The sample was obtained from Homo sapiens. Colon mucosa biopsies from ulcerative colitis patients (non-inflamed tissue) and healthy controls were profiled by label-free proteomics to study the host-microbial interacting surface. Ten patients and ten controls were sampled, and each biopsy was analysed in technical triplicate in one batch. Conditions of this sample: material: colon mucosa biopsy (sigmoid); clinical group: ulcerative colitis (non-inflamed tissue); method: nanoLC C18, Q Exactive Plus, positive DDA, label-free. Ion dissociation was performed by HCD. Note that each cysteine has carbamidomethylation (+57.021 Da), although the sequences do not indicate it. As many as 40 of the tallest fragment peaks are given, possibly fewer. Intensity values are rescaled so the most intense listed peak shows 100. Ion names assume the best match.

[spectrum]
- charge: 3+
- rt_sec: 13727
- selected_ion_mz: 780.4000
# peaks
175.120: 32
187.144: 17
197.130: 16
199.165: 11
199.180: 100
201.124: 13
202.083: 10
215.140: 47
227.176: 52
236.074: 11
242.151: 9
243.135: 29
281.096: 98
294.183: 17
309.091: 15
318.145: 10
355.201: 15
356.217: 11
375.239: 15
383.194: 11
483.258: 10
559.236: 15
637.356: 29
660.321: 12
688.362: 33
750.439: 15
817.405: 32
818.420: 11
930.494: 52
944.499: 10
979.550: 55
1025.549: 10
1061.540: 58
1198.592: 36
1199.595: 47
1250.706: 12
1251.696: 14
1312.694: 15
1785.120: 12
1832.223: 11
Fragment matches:
y1	175.12
a2	199.18
int SL	201.12
int LE-CO	215.14
b2	227.18
int LE	243.14
b3	356.22
y3	375.24
y6	688.36
y7	817.41
y8	930.49
y9	1061.54
y10	1198.59
y10 isotope	1199.60
First choice: LLEIDN[Deamidated]SELLHMLESPESLR (probable); else LLEIDNSELLHMLESPESLR isolated at M+1 (unlikely)
The 1 Da shift has two readings: isotope or deamidation.
Calculated monoisotopic mass: 2338.1726 Da | Precursor neutral mass: 2338.178 Da